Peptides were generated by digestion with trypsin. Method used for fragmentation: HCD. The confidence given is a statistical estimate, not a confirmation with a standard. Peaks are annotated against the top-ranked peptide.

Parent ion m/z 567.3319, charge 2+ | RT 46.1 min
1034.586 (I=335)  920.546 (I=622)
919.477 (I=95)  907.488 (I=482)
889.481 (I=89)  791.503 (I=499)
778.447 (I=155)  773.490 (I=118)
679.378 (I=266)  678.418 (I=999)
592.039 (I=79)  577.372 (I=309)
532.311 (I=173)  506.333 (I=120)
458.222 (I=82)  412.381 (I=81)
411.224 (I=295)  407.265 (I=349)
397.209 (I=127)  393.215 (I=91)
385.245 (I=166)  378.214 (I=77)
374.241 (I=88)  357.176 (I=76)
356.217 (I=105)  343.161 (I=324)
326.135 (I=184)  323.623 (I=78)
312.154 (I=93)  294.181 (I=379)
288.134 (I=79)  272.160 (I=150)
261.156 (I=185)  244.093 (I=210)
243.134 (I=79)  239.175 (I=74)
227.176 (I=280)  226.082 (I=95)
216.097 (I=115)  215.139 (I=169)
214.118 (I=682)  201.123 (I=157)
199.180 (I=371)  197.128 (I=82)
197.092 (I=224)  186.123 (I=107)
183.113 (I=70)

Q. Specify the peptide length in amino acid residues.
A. The peptide is 10 residues long.

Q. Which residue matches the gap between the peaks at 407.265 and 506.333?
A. The peaks are 99.068 apart, matching valine (V) with residue mass 99.068.

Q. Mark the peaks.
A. {"294.181": "y2 +FK", "407.265": "y3 +L", "506.333": "y4 +V", "577.372": "y5 +A", "678.418": "y6 +T", "791.503": "y7 +L", "920.546": "y8 +E", "1034.586": "y9 +N", "214.118": "b2 +VN", "343.161": "b3 +E", "773.490": "y7-H2O", "197.092": "b2-NH3", "326.135": "b3-NH3", "186.123": "a2", "197.128": "LT-H2O internal", "215.139": "LT internal", "216.097": "NE-CO internal", "226.082": "NE-H2O internal", "243.134": "EL internal", "244.093": "NE internal", "272.160": "TAV internal", "357.176": "NEL internal", "385.245": "LTAV internal", "458.222": "NELT internal"}

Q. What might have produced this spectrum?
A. VNELTAVLFK, 99%
Probable second peptide in the scan: ILEVFGTLGGK (2+, m/z 567.33): b2 227.176, y3 261.156, b3 356.217, y4 374.241, y6 532.311, y7 679.378, y8 778.447, y9 907.488